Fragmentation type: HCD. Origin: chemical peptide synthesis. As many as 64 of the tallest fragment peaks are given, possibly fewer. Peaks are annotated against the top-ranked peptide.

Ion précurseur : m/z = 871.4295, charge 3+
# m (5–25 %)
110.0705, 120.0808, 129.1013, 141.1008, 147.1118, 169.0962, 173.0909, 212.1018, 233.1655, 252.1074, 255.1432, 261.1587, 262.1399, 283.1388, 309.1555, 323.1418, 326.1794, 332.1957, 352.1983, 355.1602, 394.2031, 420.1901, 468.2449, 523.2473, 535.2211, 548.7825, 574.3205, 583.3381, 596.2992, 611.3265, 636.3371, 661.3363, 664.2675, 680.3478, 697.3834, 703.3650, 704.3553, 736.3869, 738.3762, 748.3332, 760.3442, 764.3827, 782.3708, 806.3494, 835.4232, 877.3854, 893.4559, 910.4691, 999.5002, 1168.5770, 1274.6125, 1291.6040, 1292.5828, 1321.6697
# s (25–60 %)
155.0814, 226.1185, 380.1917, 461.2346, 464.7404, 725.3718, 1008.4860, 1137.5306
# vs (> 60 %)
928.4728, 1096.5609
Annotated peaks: 147.1118 y(1) +K; 262.1399 y(2) +D; 461.2346 y(5) +GAA; 574.3205 y(6) +L; 703.3650 y(7) +E; 928.4728 y(9) +PQ; 464.7404 y(9)²⁺; 999.5002 y(10) +A; 1096.5609 y(11) +P; 548.7825 y(11)²⁺; 1321.6697 y(14) +PGA; 661.3363 y(14)²⁺; 738.3762 y(16)²⁺ +PG; 261.1587 b(2) +FL; 332.1957 b(3) +A; 611.3265 b(6) +AAH; 725.3718 b(7) +N; 893.4559 b(9) +PA; 1008.4860 b(10) +D; 1137.5306 b(11) +E; 1291.6040 b(13) +PG; 129.1013 y(1)-H2O; 910.4691 y(9)-H2O; 233.1655 a(2); 141.1008 int(PA-CO); 155.0814 int(PG); 169.0962 int(PA); 212.1018 int(NP); 226.1185 int(PQ); 252.1074 int(HN); 283.1388 int(NPA); 309.1555 int(PGPG); 355.1602 int(PQE); 380.1917 int(PGPGA); 468.2449 int(PQEL); 523.2473 int(PAPQE); 596.2992 int(PQELGA); 636.3371 int(PAPQEL); 110.0705 immonium H; 120.0808 immonium F
What it could be: {"FLAAAHNPADEPGPGAPAPQELGAADK": "99%"}
Mods: none | Elemental formula: C115H174N32O38 | Precursor error: -0.0 ppm | Intensity explained: 81% | Backbone bonds with an ion: 16 of 26 | Measured neutral mass: 2611.267 Da